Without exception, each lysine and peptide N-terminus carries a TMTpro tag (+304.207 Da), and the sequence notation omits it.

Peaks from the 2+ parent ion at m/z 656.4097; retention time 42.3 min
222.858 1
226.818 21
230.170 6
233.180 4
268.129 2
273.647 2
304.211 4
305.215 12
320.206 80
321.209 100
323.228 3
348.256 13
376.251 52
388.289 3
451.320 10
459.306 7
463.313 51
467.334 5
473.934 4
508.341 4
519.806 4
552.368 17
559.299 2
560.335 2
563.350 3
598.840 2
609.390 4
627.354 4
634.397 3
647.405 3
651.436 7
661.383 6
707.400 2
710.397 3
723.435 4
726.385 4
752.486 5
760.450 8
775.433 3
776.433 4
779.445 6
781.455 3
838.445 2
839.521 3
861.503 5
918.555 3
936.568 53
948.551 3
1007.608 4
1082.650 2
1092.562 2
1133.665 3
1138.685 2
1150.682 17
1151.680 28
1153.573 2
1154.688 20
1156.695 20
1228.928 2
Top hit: APSTVTK
Confidence in the match: 99%
Could also be: none close
Chemical formula: C46[13C]14H104N10[15N]4O17
Calculated mass: 1310.8055 Da
Precursor mass error: -0.5 ppm
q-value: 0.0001
From protein: Putative permease (Bd1840, Q6MM08)
Protein positions: 319-325
Protein's organism: Bdellovibrio bacteriovorus
Observed mass: 1310.805 Da
Order not shown by the fragments: none
Peak annotations: y1 = 451.320 | y2 = 552.368 | y3 = 651.436 | y4 = 752.486 | y5 = 839.521 | y6 = 936.568 | b1 = 376.251 | b3 = 560.335 | b4 = 661.383 | b5 = 760.450 | b6 = 861.503 | y6-H2O = 918.555 | a1 = 348.256 | precursor-H2O++ = 647.405 | tag ion = 305.215

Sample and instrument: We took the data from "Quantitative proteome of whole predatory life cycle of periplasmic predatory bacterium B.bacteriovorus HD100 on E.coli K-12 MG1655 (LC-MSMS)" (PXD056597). Species: Bdellovibrio bacteriovorus HD100. Sample conditions: strain: HD100 and K-12 MG1655; material: cell pellet; genotype: wild type; medium: Ca/HEPES buffer. The proteins were cleaved with trypsin. MS instrument: Orbitrap Fusion Lumos.